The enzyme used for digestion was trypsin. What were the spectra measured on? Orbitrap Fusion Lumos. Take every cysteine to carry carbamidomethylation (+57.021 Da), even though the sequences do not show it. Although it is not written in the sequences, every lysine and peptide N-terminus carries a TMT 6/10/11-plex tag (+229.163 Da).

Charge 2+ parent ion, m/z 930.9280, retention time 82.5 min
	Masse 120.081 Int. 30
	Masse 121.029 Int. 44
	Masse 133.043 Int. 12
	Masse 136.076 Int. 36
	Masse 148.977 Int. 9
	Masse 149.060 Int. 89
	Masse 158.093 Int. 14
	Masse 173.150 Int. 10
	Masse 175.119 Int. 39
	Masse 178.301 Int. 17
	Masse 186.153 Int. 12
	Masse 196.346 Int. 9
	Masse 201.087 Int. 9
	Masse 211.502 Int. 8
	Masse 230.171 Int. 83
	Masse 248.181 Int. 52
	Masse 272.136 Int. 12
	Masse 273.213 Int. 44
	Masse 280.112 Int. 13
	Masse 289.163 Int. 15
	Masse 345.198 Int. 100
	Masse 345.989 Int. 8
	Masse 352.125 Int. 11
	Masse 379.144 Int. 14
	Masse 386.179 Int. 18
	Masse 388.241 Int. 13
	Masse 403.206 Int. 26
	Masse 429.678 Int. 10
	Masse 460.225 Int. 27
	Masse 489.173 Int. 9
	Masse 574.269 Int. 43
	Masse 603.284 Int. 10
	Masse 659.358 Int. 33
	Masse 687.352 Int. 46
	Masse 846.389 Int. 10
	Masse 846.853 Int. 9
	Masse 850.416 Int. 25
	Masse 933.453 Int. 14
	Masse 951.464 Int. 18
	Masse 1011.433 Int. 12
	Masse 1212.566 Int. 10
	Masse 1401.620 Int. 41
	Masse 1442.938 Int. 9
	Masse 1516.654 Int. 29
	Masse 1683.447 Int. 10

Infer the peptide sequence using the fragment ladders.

The neutral mass of the precursor (m/z 930.9280, 2+) is 1859.841 Da.

From a start of water plus a proton (19.018), the y ions read from the C-terminal end:
y1 175.119: +156.101 = R
y2 289.163: +114.044 = N
y3 403.206: +114.043 = N
y5 603.284: +200.078 = a mass that would fit A + E
y? 1011.433: +408.149 = a stretch that the mass alone does not identify
y? 1401.620: +390.187 = a stretch that the mass alone does not identify
y? 1516.654: +115.034 = D
From: last y ion; to: whole peptide (MH+); difference: 344.19 = perhaps D, after taking off the terminal +229.16

Take a proton (1.007) as the start and read the b series from the N-terminus:
b1 345.198: +344.191 = perhaps D, after taking off the terminal +229.16
b2 460.225: +115.027 = D
b? 574.269: +114.044 = perhaps N, or G + G
b? 687.352: +113.083 = L/I
b? 850.416: +163.064 = Y
b? 951.464: +101.048 = T

b 951.464 plus y 603.284 differs from the neutral mass plus two protons by 307.11 = a mass that would fit C(+57.02) + F

Together the steps give [344.191 Da]D[114.044 Da]LYT[307.11 Da][200.078 Da]NNR, with each open stretch written as its mass. L = Leu or Ile.

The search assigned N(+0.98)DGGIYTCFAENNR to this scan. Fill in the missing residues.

344.191 = (+229.16)-N(+0.98) (calculated 344.190)
114.044 = GG (calculated 114.043)
307.11 = C(+57.02)F (calculated 307.099)
200.078 = AE (calculated 200.080)
The peptide's calculated mass is 1859.831 Da.

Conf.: 99%
Fragment annotation: 120.081: immonium F | 133.043: immonium C(cam) | 136.076: immonium Y | 158.093: y1-NH3 | 175.119: y1 | 201.087: int. AE | 230.171: intact tag | 272.136: y2-NH3 | 289.163: y2 | 345.198: b1 | 379.144: int. CFA | 386.179: y3-NH3 | 403.206: y3 | 460.225: b2 | 574.269: b4 | 603.284: y5 | 659.358: a5 | 687.352: b5 | 850.416: b6 | 933.453: b7-H2O | 951.464: b7 | 1011.433: y8 | 1401.620: y12 | 1516.654: y13